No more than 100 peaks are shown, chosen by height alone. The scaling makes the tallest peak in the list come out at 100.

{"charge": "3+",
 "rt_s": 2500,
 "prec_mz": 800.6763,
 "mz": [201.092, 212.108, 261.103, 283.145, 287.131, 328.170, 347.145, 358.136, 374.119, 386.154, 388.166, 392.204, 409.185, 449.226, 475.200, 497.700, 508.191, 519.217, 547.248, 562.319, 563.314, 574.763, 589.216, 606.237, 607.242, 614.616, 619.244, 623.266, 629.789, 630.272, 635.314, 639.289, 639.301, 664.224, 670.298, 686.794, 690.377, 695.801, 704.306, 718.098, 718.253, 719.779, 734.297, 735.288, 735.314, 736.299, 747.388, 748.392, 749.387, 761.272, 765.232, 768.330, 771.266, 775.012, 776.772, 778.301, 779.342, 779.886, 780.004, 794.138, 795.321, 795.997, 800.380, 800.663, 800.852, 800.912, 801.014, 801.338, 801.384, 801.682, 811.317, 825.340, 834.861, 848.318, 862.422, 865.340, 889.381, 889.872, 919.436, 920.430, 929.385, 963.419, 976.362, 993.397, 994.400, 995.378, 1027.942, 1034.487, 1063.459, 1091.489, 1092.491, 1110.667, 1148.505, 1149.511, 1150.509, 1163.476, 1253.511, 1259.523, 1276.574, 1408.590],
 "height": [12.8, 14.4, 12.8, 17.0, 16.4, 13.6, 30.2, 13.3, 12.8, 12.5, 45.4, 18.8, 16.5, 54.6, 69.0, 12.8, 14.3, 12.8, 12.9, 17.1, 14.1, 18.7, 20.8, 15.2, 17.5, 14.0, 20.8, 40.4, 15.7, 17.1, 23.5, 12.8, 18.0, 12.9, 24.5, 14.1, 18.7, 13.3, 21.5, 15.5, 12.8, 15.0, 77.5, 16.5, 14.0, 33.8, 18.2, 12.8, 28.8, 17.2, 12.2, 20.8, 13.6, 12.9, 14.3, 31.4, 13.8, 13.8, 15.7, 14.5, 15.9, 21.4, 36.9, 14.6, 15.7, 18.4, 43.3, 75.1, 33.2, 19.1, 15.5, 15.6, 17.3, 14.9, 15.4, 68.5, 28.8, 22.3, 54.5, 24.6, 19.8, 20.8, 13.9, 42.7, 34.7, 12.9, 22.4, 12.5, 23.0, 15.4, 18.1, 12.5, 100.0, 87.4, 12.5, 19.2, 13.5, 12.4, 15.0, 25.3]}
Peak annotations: y3+ at 392.204, y4+ at 449.226, y5+ at 562.319, y7+ at 690.377, y8+ at 747.388, y9+ at 862.422, y10+ at 919.436, y11+ at 1034.487, y12+ at 1091.489, y13+ at 1148.505, y13++ at 574.763, y14+ at 1276.574, y15++ at 704.306, y16++ at 768.330, y19++ at 963.419, b3+ at 347.145, b4+ at 475.200, b5+ at 606.237, b6+ at 734.297, b7+ at 865.340, b8+ at 993.397, y14-NH3+ at 1259.523, y14-H2O++ at 629.789, y14-NH3++ at 630.272, y15-NH3++ at 695.801, y17-NH3++ at 825.340, y18-NH3++ at 889.381, b5-NH3+ at 589.216, b6-CH4SO+ at 670.298, b7-CH4SO+ at 801.338, b7-NH3+ at 848.318, b8-NH3+ at 976.362, precursor-CH4SO+++ at 779.342, int(QGGD) at 358.136, int(QMQ) at 388.166, y8+ iso1 at 748.392, b8+ iso1 at 994.400, y12+ iso1 at 1092.491, y13+ iso1 at 1149.511, y13+ iso2 at 1150.509
Best hit: M(+15.99)QAQMQMQMQGGDGDGGALGHHV (0.99)
Precursor mass error: +8.1 ppm
Matched intensity: 53%
Backbone bonds with an ion: 17 of 22
Source protein: Septin-2 (SEPTIN2, Q15019)
Location: 339-361
Species: Homo sapiens
Neutral mass: 2399.007 Da
Order not shown by the fragments: M1-A3, G17-A18, H21-V23

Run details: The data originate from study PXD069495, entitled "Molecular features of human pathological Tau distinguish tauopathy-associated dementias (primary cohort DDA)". The sample was obtained from Homo sapiens. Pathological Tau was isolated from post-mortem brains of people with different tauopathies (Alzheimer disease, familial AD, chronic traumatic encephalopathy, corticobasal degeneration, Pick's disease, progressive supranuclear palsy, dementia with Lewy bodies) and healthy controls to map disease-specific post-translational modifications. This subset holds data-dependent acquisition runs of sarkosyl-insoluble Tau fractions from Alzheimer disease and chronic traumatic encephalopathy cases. Sample conditions: material: cerebral cortex; clinical group: Alzheimer disease; extract: sarkosyl-insoluble fraction. The peptides result from digestion with trypsin. Analysis was carried out on timsTOF Pro.